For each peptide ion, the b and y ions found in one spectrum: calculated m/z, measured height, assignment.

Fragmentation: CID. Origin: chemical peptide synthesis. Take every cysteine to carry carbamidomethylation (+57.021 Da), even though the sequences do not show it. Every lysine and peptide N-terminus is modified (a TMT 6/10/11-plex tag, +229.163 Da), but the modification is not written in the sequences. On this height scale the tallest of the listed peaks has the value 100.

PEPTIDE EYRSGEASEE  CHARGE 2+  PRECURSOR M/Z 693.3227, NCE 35
359.213	11	b1
364.135	2	y3
411.719	3	b5++
432.688	3	y8++
435.172	2	y4
476.240	38	b6++
511.759	9	b7++
514.220	12	y9++
522.276	6	b2
555.275	20	b8++
564.215	15	y5
619.796	100	b9++
621.236	8	y6
678.377	20	b3
765.409	3	b4
864.369	3	y8
951.473	6	b6
1022.510	6	b7
1027.433	26	y9
1109.542	5	b8
1238.585	5	b9

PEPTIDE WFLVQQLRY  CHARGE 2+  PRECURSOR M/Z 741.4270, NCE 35
338.182	5	y2
416.250	28	b1
451.266	6	y3
533.806	2	y8++
563.318	24	b2
579.325	16	y4
650.890	100	b8++
676.402	36	b3
707.383	17	y5
775.470	33	b4
806.452	20	y6
903.529	20	b5
919.536	20	y7
1031.588	15	b6
1066.604	48	y8
1144.672	8	b7

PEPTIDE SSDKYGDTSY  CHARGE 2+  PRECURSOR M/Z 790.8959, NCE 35
317.202	1	b1
519.261	22	b3
520.295	6	b5++
548.806	3	b6++
606.319	100	b7++
656.843	6	b8++
700.359	8	b9++
876.519	1	b4
1062.531	19	y7
1264.589	2	y9